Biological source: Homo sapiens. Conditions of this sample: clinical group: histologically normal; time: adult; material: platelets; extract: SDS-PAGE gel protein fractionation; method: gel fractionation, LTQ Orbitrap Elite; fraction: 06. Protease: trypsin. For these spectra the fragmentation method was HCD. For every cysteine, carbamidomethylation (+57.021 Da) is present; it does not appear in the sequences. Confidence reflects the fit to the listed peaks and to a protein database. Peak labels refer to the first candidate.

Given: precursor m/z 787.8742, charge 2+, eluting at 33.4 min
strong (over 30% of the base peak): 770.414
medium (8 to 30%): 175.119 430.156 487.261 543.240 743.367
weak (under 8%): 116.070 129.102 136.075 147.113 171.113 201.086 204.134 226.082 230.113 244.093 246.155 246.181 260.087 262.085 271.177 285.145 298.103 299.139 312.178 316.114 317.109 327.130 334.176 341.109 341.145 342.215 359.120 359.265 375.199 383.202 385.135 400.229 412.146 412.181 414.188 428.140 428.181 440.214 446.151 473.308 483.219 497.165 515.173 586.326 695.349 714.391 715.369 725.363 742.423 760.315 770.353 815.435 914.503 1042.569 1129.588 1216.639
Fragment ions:
175.119,y1+
226.082,b3-H2O+
244.093,b3+
260.087,SGD internal
341.109,b4-H2O+
359.120,b4+
383.202,y3-NH3+
400.229,y3+
428.140,b5-H2O+
446.151,b5+
487.261,y4+
515.173,b6-H2O+
586.326,y5+
714.391,y6+
760.315,b8+
815.435,y7+
914.503,y8+
1042.569,y9+
1129.588,y10+
1216.639,y11+
Suggested sequence: (ac)-GSGDSSQVTQVSPQR
ID confidence: 0.99
Lower-ranked matches: -
Modifications: acetylation on the N-terminus
Error: +0.4 ppm
Bonds covered: 11 of 14
Protein match: Integrin beta-3 (ITGB3, P05106)
Location: 99-113